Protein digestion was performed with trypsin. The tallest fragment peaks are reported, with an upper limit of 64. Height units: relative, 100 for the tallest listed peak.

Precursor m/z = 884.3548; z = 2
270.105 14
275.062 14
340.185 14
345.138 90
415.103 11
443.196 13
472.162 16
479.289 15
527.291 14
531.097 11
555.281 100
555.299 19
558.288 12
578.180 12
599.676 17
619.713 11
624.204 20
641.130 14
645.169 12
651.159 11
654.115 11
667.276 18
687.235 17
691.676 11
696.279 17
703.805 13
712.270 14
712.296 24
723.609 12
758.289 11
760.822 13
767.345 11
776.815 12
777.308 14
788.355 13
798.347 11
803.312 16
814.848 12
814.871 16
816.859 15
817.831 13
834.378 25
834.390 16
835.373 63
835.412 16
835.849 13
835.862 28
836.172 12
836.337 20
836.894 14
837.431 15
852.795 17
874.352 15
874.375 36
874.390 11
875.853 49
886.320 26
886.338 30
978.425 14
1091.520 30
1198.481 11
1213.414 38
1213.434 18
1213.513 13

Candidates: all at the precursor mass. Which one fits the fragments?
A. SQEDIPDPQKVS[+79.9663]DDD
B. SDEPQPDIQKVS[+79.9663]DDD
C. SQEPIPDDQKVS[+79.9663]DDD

Final answer: C, SQEPIPDDQKVS[+79.9663]DDD.

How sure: 98%
Peak labels: 340.19: int EPI, 345.14: b(3), 531.10: y(4), 555.28: b(5), 712.30: y(12)++, 767.35: b(7), 776.82: y(13)++, 788.36: y(7)-H3PO4, 817.83: b(14)++, 835.37: precursor-H3PO4++, 875.85: precursor-NH3++, 886.32: y(7), 1213.43: y(10)